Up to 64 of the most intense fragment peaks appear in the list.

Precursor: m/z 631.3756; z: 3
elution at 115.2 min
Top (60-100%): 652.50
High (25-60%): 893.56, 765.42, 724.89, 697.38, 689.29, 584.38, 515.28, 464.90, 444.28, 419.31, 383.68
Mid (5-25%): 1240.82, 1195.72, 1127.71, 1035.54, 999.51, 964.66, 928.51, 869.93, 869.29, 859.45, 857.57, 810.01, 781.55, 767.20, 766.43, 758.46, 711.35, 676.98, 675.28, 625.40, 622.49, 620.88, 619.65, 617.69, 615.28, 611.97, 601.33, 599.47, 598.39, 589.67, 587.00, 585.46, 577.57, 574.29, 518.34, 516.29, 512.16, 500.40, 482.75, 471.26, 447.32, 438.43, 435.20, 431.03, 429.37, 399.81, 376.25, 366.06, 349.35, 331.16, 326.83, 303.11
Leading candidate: (tmt)-IQLIC(cam)AAQLHALGVR (confidence 99%)
Modifications: a TMT 6/10/11-plex tag on the N-terminus and carbamidomethylation on C5 | Elemental formula: C81[13C]4H147N24[15N]O21S | Calculated monoisotopic mass: 1891.1029 Da | Precursor error: +1.1 ppm | Share of listed intensity explained: 77% | Backbone bonds with an ion: 13 of 14 | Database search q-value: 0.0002 | Source protein: Uncharacterized protein (PAPYR_9237, A0ABQ8U8W0) | Residues: 238-252 | Organism: Paratrimastix pyriformis | Precursor neutral mass: 1891.105 Da | Order taken from the database: I1-Q2
Annotated peaks: 326.83: y6 2+; 331.16: y3; 349.35: b4 2+; 383.68: y7 2+; 429.37: b5 2+; 444.28: y4; 447.32: y8 2+; 464.90: b6 2+; 471.26: b2; 482.75: y9 2+; 500.40: b7 2+; 515.28: y5; 516.29: y5 isotope; 518.34: y10 2+; 584.38: b3; 585.46: b3 isotope; 598.39: y11 2+; 611.97: b9-H2O 2+; 620.88: b9 2+; 625.40: prec-H2O 3+; 652.50: y6; 689.29: b10 2+; 697.38: b4; 711.35: y13 2+; 724.89: b11 2+; 765.42: y7; 766.43: y7 isotope; 781.55: b12 2+; 810.01: b13 2+; 857.57: b5; 859.45: b14 2+; 893.56: y8; 928.51: b6; 964.66: y9; 999.51: b7; 1035.54: y10; 1127.71: b8; 1195.72: y11; 1240.82: b9

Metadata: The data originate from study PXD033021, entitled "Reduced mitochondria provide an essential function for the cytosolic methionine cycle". The sample comes from Paratrimastix pyriformis. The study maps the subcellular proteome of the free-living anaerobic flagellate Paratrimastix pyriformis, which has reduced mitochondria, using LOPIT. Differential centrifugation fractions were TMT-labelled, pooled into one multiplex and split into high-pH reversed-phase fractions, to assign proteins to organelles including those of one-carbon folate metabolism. Conditions of this sample: material: cells; tmt channels: differential centrifugation subcellular fractions (LOPIT). The digest was prepared with trypsin. Spectra were recorded on Orbitrap Fusion using CID fragmentation. Low-resolution MS/MS; allow 0.5 m/z on fragment masses.